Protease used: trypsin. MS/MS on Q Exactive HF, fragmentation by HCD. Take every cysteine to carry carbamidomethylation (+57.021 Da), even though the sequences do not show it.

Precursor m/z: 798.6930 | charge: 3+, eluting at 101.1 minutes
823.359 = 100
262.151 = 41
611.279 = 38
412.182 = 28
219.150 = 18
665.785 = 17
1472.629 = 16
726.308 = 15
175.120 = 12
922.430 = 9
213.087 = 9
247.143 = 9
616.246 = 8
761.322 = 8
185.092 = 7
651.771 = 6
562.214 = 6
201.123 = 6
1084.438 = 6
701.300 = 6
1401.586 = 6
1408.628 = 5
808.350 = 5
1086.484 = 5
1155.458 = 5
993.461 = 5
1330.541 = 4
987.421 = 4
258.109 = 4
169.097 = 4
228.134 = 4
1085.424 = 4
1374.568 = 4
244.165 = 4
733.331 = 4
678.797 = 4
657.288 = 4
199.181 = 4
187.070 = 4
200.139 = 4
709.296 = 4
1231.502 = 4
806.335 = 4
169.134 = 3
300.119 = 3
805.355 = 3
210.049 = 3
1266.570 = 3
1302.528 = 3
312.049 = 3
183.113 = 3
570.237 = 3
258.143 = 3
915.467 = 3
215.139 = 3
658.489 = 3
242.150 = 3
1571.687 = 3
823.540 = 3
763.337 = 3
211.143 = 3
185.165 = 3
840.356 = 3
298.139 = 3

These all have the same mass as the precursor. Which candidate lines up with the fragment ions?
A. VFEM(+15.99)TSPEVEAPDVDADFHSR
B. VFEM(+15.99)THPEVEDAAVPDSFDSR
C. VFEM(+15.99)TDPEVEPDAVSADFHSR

B
b and y ions that find a matching peak: 4 for A, 18 for B and 3 for C.

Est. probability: 0.99
Matched peaks:
- 175.120: y1
- 185.092: internal-PD-28
- 187.070: internal-DA
- 213.087: internal-PD
- 219.150: a2
- 242.150: internal-AAV
- 247.143: b2
- 258.109: internal-DAA
- 262.151: y2
- 300.119: internal-PDS
- 412.182: y7^2+
- 562.214: internal-PDSFD
- 570.237: internal-PEVED
- 611.279: y5
- 665.785: b11^2+
- 701.300: b12^2+
- 726.308: y6
- 733.331: a6
- 761.322: b6
- 805.355: y7-18
- 806.335: y7-17
- 808.350: y15-18^2+
- 823.359: y7
- 840.356: b7-18
- 922.430: y8
- 987.421: b8
- 993.461: y9
- 1086.484: b9
- 1330.541: b11
- 1401.586: b12
- 1408.628: b13-64
- 1472.629: b13
- 1571.687: b14